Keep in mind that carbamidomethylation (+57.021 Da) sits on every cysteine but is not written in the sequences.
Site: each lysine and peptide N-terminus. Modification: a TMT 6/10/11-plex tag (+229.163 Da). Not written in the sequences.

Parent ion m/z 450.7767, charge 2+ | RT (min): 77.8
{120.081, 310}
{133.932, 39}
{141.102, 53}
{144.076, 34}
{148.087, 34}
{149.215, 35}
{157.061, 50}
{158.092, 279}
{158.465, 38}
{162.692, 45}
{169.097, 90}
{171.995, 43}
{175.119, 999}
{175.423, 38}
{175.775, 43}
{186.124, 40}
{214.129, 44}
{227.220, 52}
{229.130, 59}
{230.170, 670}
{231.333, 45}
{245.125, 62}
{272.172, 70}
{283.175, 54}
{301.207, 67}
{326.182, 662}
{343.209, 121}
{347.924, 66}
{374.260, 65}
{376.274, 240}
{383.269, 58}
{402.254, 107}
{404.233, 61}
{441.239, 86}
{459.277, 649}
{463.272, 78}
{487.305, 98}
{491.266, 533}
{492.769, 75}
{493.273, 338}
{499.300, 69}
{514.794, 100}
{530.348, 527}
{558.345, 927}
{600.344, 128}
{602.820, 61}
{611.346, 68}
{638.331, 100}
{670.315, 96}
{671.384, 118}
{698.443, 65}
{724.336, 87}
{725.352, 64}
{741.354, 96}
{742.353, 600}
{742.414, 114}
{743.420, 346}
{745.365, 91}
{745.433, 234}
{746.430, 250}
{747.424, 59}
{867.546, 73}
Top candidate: ATVGAPR
Assignment confidence: moderate
Other contenders: ATGVAPR (very weak)
Observed mass: 899.539 Da
Interpreted peaks (top candidate):
y(1) +R 175.119
y(2) +P 272.172
y(3) +A 343.209
y(5) +VG 499.300
y(6) +T 600.344
b(1) +A 301.207
b(2) +T 402.254
b(4) +VG 558.345
y(1)-NH3 158.092
y(3)-NH3 326.182
a(2) 374.260
a(4) 530.348
whole tag 230.170

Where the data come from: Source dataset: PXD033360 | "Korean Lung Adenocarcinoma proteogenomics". Organism of origin: Homo sapiens. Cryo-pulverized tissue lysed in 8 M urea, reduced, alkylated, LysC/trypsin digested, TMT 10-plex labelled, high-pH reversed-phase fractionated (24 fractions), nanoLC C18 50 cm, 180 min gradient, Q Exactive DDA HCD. Digestion was done with trypsin. Data were collected with HCD fragmentation on Q Exactive.